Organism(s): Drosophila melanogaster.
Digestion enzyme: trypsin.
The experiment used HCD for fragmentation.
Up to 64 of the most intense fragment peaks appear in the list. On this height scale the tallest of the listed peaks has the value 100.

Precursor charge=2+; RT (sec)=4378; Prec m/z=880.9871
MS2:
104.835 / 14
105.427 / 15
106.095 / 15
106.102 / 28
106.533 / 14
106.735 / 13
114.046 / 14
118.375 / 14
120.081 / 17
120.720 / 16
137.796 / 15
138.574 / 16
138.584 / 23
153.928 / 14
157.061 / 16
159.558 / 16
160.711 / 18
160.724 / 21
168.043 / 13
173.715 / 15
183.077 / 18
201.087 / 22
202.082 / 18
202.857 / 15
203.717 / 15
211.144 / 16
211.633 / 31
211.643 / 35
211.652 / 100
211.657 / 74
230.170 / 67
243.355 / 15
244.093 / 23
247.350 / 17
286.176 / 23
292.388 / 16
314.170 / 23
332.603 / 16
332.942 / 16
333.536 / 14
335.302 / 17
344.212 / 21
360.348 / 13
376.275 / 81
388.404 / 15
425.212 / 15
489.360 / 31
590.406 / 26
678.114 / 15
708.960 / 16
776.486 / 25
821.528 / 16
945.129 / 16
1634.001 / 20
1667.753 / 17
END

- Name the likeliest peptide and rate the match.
  * [+42.0106]-SAISNEDIIWTIK[+229.1629] (very strong)

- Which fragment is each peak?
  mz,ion
183.08,b2-H2O
201.09,b2
230.17,whole tag
286.18,a3
314.17,b3
376.28,y1
489.36,y2
590.41,y3
776.49,y4

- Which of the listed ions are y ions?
  y1, y2, y3 and y4.

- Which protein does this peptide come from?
  RE44624p (BcDNA:RE44624, Q8MYY7), residues 2 to 14.

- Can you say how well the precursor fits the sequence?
  Since the calculated m/z is 880.9852, the error works out to +2.1 ppm.

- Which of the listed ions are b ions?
  b2 and b3.